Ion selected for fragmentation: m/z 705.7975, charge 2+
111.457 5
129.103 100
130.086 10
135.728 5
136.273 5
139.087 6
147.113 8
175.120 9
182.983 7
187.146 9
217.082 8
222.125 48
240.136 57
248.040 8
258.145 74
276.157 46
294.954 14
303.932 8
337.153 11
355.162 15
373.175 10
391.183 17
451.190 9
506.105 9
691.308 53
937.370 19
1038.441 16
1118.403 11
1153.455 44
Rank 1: EKDTMDNWDEK (almost certain, 99%)
Molecular formula: C58H87N15O24S | Precursor mass error: +2.5 ppm | Matched intensity: 75% | Backbone bonds with an ion: 7 of 10 | From protein: Zinc finger CCCH domain-containing protein 15 (ZC3H15, Q8WU90) | Residues: 146-156 | Residues whose order the peaks leave open: E1-K2, M5-D6, N7-W8
Fragment annotation: 147.113 -> y1, 276.157 -> y2, 391.183 -> y3, 691.308 -> y5, 937.370 -> y7, 1153.455 -> y9, 258.145 -> b2, 373.175 -> b3, 129.103 -> y1-H2O, 130.086 -> y1-NH3, 337.153 -> y5-H2O++, 240.136 -> b2-H2O, 355.162 -> b3-H2O, 1118.403 -> b9-NH3, 217.082 -> int DT

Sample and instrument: The sample material stems from Homo sapiens. Method used for fragmentation: HCD.